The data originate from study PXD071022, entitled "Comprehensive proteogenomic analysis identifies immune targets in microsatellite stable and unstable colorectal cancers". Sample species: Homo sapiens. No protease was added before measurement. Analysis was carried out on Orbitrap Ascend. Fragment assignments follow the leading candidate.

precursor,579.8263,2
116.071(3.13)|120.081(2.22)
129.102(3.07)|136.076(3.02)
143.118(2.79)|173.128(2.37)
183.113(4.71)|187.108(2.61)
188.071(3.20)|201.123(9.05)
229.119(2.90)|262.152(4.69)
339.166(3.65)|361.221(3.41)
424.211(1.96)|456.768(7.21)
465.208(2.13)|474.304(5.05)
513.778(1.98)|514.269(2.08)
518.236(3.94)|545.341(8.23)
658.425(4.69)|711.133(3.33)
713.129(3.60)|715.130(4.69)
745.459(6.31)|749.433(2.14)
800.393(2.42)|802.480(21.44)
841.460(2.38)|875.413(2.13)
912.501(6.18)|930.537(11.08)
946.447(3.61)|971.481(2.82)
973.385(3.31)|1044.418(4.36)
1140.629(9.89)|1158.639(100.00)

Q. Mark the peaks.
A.
262.15: y2
361.22: y3
474.30: y4
545.34: y5
658.43: y6
745.46: y7
802.48: y8
930.54: y9
229.12: b2
456.77: y9-H2O^2
339.17: b3-H2O
201.12: a2

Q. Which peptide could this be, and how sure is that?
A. EVQGSLALVSR
How sure: 99%
Next best: none found

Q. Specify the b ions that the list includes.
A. b2.

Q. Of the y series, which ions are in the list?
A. y2, y3, y4, y5, y6, y7, y8 and y9.